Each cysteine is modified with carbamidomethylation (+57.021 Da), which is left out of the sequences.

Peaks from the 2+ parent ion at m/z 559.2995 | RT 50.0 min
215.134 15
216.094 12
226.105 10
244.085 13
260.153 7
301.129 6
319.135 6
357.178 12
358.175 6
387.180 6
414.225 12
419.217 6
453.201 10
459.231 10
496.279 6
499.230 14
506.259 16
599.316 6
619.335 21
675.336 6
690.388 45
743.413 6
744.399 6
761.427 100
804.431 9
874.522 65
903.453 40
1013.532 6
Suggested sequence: NEIAALSNTGK
Certainty: 99%
Calculated monoisotopic mass: 1116.5775 Da | Mass error: +6.2 ppm | Intensity explained: 47% | Cleavages seen: 5 of 10 | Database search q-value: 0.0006
Marked peaks:
| m/z | ion |
|---|---|
| 216.094 | a2 |
| 357.178 | b3 |
| 419.217 | y4 |
| 506.259 | y5 |
| 619.335 | y6 |
| 690.388 | y7 |
| 743.413 | y8-H2O |
| 744.399 | y8-NH3 |
| 761.427 | y8 |

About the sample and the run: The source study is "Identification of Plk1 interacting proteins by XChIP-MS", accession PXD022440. Origin (species): Xenopus laevis. Sample details: material: chromatin immunoprecipitate from sperm nuclei replicated in egg extract; extract: formaldehyde cross-linked chromatin immunoprecipitation, in-gel tryptic digest. Digestion was done with trypsin. Measurements were performed with TripleTOF 4600 as the instrument.